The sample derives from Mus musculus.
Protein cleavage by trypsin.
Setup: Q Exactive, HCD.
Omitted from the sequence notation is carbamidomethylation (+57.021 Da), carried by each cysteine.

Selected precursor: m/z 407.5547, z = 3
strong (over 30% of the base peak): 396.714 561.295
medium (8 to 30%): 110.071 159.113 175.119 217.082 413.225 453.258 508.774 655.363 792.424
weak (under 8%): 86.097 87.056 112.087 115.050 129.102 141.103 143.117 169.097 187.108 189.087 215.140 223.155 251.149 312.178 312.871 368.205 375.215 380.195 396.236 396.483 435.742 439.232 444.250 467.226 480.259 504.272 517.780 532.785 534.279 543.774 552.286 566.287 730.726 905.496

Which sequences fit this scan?
1) VSELHK(gg)THR (99%)

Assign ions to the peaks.
86.097 immonium L/I, 110.071 immonium H, 112.087 immonium R-NH3, 159.113 a2+, 169.097 b2-H2O+, 175.119 y1+, 187.108 b2+, 189.087 int. SE-CO, 217.082 int. SE, 223.155 int. LH-CO, 251.149 int. LH, 312.178 y2+, 380.195 int. ELH, 396.714 y5++, 413.225 y3+, 444.250 y6-H2O++, 453.258 y6++, 467.226 int. SELH, 508.774 y7-H2O++, 517.780 y7++, 552.286 y8-H2O++, 561.295 y8++, 566.287 b5+, 655.363 y4+, 792.424 y5+

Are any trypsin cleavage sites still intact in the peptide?
Count: 0.

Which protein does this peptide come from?
Band 4.1-like protein 2 (Epb41l2, O70318), residues 368 to 376.

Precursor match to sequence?
Calc. m/z 407.5547, error +0.1 ppm.

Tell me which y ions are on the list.
y1, y2, y3, y4, y5, y6, y7 and y8.